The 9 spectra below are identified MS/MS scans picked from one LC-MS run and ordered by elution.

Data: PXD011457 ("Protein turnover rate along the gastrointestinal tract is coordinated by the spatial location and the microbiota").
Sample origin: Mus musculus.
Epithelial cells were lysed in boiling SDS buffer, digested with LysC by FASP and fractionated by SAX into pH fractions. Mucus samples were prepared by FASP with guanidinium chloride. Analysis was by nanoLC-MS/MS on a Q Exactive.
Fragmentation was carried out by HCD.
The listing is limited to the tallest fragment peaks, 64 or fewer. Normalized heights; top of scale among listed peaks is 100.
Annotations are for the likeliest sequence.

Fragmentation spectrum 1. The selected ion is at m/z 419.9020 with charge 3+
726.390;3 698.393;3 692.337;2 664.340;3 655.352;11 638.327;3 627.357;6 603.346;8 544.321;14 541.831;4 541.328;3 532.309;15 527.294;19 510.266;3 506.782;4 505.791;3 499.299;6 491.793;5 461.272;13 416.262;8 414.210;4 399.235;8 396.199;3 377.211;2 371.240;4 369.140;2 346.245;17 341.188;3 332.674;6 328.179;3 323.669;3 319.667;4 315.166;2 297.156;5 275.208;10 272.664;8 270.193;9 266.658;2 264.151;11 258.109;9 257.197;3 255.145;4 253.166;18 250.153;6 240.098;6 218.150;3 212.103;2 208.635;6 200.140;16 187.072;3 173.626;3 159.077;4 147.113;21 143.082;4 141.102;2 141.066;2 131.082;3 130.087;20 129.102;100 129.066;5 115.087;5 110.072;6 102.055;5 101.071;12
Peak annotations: 101.07 is Q immonium, 102.06 is E immonium, 115.09 is internal AA-CO, 129.10 is y1-H2O+, 130.09 is y1-NH3+, 143.08 is internal AA, 147.11 is y1+, 159.08 is internal AD-CO, 173.63 is y3++, 187.07 is internal AD, 200.14 is internal AK, 240.10 is internal EQ-H2O, 253.17 is b2-NH3+, 255.15 is b4-H2O++, 257.20 is y2-H2O+, 258.11 is internal EQ, 264.15 is b4++, 266.66 is y5++, 270.19 is b2+, 275.21 is y2+, 315.17 is internal DAK, 319.67 is b5-NH3++, 328.18 is b5++, 346.25 is y3+, 371.24 is a3+, 396.20 is internal REQ-H2O, 399.24 is b3+, 414.21 is internal REQ, 461.27 is y4+, 499.30 is a4+, 510.27 is b4-NH3+, 527.29 is b4+, 532.31 is y5+, 603.35 is y6+, 627.36 is a5+, 638.33 is b5-NH3+, 655.35 is b5+, 698.39 is a6+, 726.39 is b6+
Putative peptide: LREQQAADAKK (99%)
Mass error: +0.4 ppm
Intensity explained: 78%
Protein match: ADP-ribosylation factor GTPase-activating protein 2 (Arfgap2, Q99K28)
Position in protein: 253-263

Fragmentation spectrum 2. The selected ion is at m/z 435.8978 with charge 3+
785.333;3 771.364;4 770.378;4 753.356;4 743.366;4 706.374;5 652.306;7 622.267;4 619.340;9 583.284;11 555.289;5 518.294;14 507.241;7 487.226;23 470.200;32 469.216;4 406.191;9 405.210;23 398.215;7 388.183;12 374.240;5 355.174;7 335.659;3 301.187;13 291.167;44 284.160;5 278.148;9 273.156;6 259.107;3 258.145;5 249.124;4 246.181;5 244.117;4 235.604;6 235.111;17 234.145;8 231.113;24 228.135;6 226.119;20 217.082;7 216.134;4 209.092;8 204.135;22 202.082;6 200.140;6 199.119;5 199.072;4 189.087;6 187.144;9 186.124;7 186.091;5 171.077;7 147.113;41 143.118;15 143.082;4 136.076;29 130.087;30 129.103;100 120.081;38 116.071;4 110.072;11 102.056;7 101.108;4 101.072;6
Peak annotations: 101.07 is a1+, 101.11 is K immonium, 129.10 is y1-H2O+, 130.09 is y1-NH3+, 147.11 is y1+, 171.08 is internal ST-H2O, 186.12 is y2-H2O+, 189.09 is internal ST, 199.07 is b2-NH3+, 200.14 is internal LN-CO, 202.08 is internal NS, 204.14 is y2+, 228.14 is internal LN, 235.11 is b4-H2O++, 235.60 is b4-NH3++, 244.12 is b4++, 273.16 is y3-H2O+, 291.17 is y3+, 335.66 is b6-NH3++, 355.17 is b3-NH3+, 388.18 is y4-NH3+, 405.21 is y4+, 469.22 is b4-H2O+, 470.20 is b4-NH3+, 487.23 is b4+, 518.29 is y5+, 583.28 is b5-NH3+, 619.34 is y6+, 706.37 is y7+, 770.38 is b7-H2O+, 771.36 is b7-NH3+
Putative peptide: QSRDISTLNSGK (99%)
Mass error: +2.4 ppm
Intensity explained: 61%
Protein match: Dolichyl-diphosphooligosaccharide--protein glycosyltransferase subunit 1 (Rpn1, Q91YQ5)
Position in protein: 506-517
Probably co-isolated: EFNKYDTDGSK/3 at m/z 435.20, with 234.15 is y2+, 406.19 is y4+, 507.24 is y5+, 622.27 is y6+, 785.33 is y7+

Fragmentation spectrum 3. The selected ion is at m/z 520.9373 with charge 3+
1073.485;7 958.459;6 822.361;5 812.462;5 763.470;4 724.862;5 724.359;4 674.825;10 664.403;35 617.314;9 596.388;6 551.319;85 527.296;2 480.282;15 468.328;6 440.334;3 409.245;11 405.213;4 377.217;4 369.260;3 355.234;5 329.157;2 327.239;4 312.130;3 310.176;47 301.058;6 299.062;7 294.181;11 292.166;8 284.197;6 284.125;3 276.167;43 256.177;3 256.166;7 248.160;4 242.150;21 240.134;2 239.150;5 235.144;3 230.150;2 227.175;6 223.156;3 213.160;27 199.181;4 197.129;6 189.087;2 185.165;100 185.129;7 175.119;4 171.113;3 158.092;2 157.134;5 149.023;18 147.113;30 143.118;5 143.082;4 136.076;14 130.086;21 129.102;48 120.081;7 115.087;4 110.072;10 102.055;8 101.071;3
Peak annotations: 102.06 is E immonium, 158.09 is y1-NH3+, 175.12 is y1+, 185.17 is a2+, 213.16 is b2+, 276.17 is y2+, 310.18 is b3-H2O+, 329.16 is internal DGR, 617.31 is y11++, 674.83 is y12++, 724.36 is y13++, 724.86 is y13++ iso1, 822.36 is y7+
Putative peptide: IVDGRVVSETNDTR (90%)
Mass error: -0.2 ppm
Intensity explained: 35%
Protein match: Keratin, type I cytoskeletal 18 (Krt18, P05784)
Position in protein: 406-419
Probably co-isolated: VRIVQSEKEELTK/3 at m/z 520.30, with 147.11 is y1+, 248.16 is y2+, 256.18 is b2+, 369.26 is b3+, 468.33 is b4+, 596.39 is b5+, 812.46 is b7+

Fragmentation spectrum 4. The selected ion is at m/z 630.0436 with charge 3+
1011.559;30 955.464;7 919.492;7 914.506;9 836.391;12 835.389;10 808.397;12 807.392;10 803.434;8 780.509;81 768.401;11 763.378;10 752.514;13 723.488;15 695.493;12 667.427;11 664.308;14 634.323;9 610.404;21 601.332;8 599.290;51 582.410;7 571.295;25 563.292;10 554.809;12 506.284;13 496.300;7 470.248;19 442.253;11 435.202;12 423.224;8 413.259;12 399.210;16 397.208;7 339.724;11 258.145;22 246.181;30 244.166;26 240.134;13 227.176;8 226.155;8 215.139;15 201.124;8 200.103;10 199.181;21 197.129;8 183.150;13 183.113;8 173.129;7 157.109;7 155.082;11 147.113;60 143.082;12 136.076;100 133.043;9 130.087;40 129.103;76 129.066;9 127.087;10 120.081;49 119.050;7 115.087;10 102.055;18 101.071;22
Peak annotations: 101.07 is Q immonium, 129.10 is y1-H2O+, 130.09 is y1-NH3+, 147.11 is y1+, 226.16 is y2-H2O+, 244.17 is y2+, 506.28 is y11++, 554.81 is y12++, 582.41 is a6+, 601.33 is y6+, 610.40 is b6+, 695.49 is a7+, 723.49 is b7+, 752.51 is a8+, 780.51 is b8+, 914.51 is y10+, 1011.56 is y11+
Putative peptide: GIRAVLLGPPGAGKGTQAPK (90%)
Mass error: +1.9 ppm
Intensity explained: 39%
Protein match: Adenylate kinase 2, mitochondrial (Ak2, Q9WTP6)
Position in protein: 15-34

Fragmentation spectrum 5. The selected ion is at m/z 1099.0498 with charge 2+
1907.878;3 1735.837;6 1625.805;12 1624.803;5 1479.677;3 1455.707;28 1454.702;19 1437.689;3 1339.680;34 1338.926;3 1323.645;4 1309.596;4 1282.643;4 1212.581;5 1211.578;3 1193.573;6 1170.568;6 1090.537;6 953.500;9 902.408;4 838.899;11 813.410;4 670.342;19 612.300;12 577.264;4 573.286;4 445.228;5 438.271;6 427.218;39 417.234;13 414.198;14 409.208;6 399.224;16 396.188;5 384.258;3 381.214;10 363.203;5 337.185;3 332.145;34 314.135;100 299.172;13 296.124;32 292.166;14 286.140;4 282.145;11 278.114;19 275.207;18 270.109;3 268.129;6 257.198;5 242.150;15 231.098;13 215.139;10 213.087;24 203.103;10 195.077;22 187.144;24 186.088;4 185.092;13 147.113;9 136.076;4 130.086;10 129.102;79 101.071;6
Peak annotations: 101.07 is Q immonium, 129.10 is y1-H2O+, 130.09 is y1-NH3+, 136.08 is Y immonium, 147.11 is y1+, 186.09 is internal QG, 187.14 is internal TI-CO, 203.10 is a2+, 213.09 is b2-H2O+, 215.14 is internal TI, 231.10 is b2+, 242.15 is internal IQ, 257.20 is y2-H2O+, 275.21 is y2+, 286.14 is internal GLD, 292.17 is internal YK, 299.17 is internal IQG, 314.14 is b3-H2O+, 332.15 is b3+, 399.22 is internal LDGL, 414.20 is internal QGLD, 417.23 is a4+, 427.22 is b4-H2O+, 438.27 is y3+, 445.23 is b4+, 573.29 is b5+, 612.30 is b6-H2O+, 670.34 is y11++, 953.50 is y7+, 1090.54 is parent-NH3++, 1282.64 is y10+, 1339.68 is y11+, 1437.69 is y12-NH3+, 1454.70 is y12+, 1455.71 is y12+ iso1, 1624.80 is y14+, 1735.84 is y15-NH3+
Putative peptide: ETTIQGLDGLSERC[+57.0215]AQYKK (99%)
Mass error: +0.3 ppm
Intensity explained: 75%
Protein match: Fructose-bisphosphate aldolase B (Aldob, Q91Y97)
Position in protein: 122-140

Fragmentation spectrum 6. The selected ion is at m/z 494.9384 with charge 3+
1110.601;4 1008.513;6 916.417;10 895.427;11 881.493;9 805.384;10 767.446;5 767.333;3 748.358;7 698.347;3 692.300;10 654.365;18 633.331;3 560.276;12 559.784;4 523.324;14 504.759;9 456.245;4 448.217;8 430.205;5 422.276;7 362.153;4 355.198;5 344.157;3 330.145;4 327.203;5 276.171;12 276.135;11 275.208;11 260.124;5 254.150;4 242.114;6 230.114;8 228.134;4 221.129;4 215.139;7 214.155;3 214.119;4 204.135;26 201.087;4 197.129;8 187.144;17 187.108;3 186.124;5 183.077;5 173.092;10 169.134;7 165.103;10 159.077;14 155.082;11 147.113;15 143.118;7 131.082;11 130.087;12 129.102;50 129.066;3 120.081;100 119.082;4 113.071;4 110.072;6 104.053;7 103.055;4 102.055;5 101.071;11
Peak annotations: 101.07 is Q immonium, 104.05 is M immonium, 120.08 is F immonium, 129.10 is y1-H2O+, 130.09 is y1-NH3+, 131.08 is a2+, 147.11 is y1+, 159.08 is b2+, 187.14 is internal TL-CO, 197.13 is internal TL-H2O, 215.14 is internal TL, 228.13 is internal NI, 230.11 is internal TQ, 242.11 is b3-H2O+, 260.12 is b3+, 275.21 is y2+, 276.17 is internal FK, 344.16 is internal TQN, 355.20 is b4-H2O+, 422.28 is y3+, 456.25 is b5-H2O+, 523.32 is y4+, 654.37 is y5+, 698.35 is b7-H2O+, 767.45 is y6+, 881.49 is y7+, 1110.60 is y9+
Putative peptide: TGTLTQNIMTFKK (99%)
Mass error: +1.5 ppm
Intensity explained: 60%
Probably co-isolated: EAFQLFDRTGDGK/3 at m/z 495.24, with 201.09 is b2+, 204.14 is y2+, 633.33 is y6+, 748.36 is y7+, 895.43 is y8+, 1008.51 is y9+

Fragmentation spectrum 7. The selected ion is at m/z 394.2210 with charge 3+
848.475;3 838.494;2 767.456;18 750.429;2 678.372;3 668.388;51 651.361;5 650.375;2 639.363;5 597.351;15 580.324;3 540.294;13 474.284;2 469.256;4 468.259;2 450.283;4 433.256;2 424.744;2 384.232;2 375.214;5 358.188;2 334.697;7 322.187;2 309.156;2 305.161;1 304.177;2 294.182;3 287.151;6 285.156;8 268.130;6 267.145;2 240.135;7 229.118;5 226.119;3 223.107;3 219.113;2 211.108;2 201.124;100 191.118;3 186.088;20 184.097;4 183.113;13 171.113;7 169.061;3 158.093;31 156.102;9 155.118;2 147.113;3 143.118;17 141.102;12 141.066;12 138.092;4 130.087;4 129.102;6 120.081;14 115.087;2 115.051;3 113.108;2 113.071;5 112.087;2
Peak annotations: 112.09 is R-NH3 immonium, 120.08 is F immonium, 129.10 is y1-H2O+, 130.09 is y1-NH3+, 143.12 is internal AV-CO, 147.11 is y1+, 158.09 is internal NA-CO, 171.11 is internal AV, 186.09 is internal NA, 191.12 is internal AF-CO, 201.12 is a2+, 211.11 is b2-H2O+, 219.11 is internal AF, 229.12 is b2+, 285.16 is internal NAV, 294.18 is y2+, 304.18 is internal FR, 334.70 is y5++, 375.21 is internal AFR, 384.23 is y6++, 433.26 is y3-NH3+, 450.28 is y3+, 468.26 is y8-NH3++, 474.28 is internal VAFR, 580.32 is y4-NH3+, 597.35 is y4+, 651.36 is y5-NH3+, 668.39 is y5+, 750.43 is y6-NH3+, 767.46 is y6+, 838.49 is y7+
Putative peptide: DLNAVAFRFK (99%)
Mass error: +1.0 ppm
Intensity explained: 72%
Protein match: Insulin-degrading enzyme (Ide, Q9JHR7)
Position in protein: 416-425

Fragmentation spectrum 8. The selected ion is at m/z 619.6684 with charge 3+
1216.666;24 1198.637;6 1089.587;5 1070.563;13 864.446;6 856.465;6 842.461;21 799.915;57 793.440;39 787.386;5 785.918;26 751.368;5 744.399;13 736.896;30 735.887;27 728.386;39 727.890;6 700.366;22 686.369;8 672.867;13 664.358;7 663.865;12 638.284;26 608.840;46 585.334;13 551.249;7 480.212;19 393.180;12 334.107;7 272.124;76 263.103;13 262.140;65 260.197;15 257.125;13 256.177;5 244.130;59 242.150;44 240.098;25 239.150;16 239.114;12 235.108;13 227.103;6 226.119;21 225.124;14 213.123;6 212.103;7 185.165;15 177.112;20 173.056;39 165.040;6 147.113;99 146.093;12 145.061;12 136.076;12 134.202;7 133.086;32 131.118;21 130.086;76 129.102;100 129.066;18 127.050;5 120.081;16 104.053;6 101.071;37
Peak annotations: 101.07 is Q immonium, 104.05 is M immonium, 129.10 is y1-H2O+, 130.09 is y1-NH3+, 145.06 is a2+, 147.11 is y1+, 173.06 is b2+, 226.12 is internal QP, 242.15 is internal LQ, 244.13 is a3+, 256.18 is internal VR, 257.13 is internal QQ, 262.14 is y2+, 272.12 is b3+, 334.11 is internal SMD, 393.18 is y3+, 480.21 is y4+, 551.25 is y5+, 608.84 is y11++, 638.28 is y6+, 663.87 is y12-H2O++, 664.36 is y12-NH3++, 672.87 is y12++, 727.89 is y13-H2O++, 728.39 is y13-NH3++, 736.90 is y13++, 751.37 is y7+, 793.44 is y14++, 864.45 is y8+, 1216.67 is y11+
Putative peptide: DGVLQQPVRLLSASMDK (99%)
Mass error: +0.4 ppm
Intensity explained: 65%
Protein match: Elongator complex protein 2 (Elp2, Q91WG4)
Position in protein: 297-313

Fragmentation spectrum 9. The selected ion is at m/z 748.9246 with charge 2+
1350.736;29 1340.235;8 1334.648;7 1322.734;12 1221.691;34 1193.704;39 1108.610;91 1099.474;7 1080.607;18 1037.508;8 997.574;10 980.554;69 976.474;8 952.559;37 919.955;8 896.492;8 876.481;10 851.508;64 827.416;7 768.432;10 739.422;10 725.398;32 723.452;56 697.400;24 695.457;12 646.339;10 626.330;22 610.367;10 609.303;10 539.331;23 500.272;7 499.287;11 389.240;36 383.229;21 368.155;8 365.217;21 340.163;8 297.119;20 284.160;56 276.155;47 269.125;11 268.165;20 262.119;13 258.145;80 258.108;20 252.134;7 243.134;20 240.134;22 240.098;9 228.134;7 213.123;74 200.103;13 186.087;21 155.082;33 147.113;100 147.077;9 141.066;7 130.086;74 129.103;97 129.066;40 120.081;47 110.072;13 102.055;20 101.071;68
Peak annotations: 101.07 is Q immonium, 102.06 is E immonium, 129.10 is y1-H2O+, 130.09 is y1-NH3+, 147.11 is y1+, 213.12 is b2+, 240.10 is internal QE-H2O, 243.13 is internal LE, 258.11 is internal QE, 258.15 is y2-H2O+, 276.16 is y2+, 284.16 is b3+, 365.22 is b4-H2O+, 383.23 is b4+, 389.24 is y3+, 499.29 is y4-H2O+, 500.27 is y4-NH3+, 539.33 is b5+, 610.37 is b6+, 646.34 is y5+, 695.46 is a7+, 723.45 is b7+, 851.51 is b8+, 952.56 is a9+, 980.55 is b9+, 1108.61 is b10+, 1193.70 is a11+, 1221.69 is b11+, 1322.73 is a12+, 1350.74 is b12+
Putative peptide: [+42.0106]-AVAVRALQEQLEK (99%)
Mass error: -0.8 ppm
Intensity explained: 71%
Protein match: Pinin (Pnn, O35691)
Position in protein: 2-14